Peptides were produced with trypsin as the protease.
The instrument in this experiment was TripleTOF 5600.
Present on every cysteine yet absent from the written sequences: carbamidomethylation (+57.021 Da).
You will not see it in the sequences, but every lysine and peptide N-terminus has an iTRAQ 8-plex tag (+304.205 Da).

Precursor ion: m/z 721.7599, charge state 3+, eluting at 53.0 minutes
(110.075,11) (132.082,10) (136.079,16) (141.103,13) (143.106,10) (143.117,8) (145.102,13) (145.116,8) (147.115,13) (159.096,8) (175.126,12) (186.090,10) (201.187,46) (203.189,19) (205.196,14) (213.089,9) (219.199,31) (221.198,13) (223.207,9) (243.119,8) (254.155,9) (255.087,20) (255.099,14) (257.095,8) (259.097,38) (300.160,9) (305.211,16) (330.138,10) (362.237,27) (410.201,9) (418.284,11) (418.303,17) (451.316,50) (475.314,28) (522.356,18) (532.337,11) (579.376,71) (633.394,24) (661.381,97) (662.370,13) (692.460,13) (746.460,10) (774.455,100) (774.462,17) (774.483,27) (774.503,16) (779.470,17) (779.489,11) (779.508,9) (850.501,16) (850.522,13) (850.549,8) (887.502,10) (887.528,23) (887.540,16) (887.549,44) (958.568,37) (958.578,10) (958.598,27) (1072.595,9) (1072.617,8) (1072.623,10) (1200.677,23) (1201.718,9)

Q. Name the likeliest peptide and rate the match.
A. GIGEILANQLASLGAK (prob. 99%)

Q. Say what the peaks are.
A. whole tag at 305.21; b1 at 362.24; y1 at 451.32; b2 at 475.31; y2 at 522.36; b3 at 532.34; y3 at 579.38; b4 at 661.38; y4 at 692.46; b5 at 774.46; y5 at 779.49; y6 at 850.52; b6 at 887.55; b7 at 958.58; b8 at 1072.62; b9 at 1200.68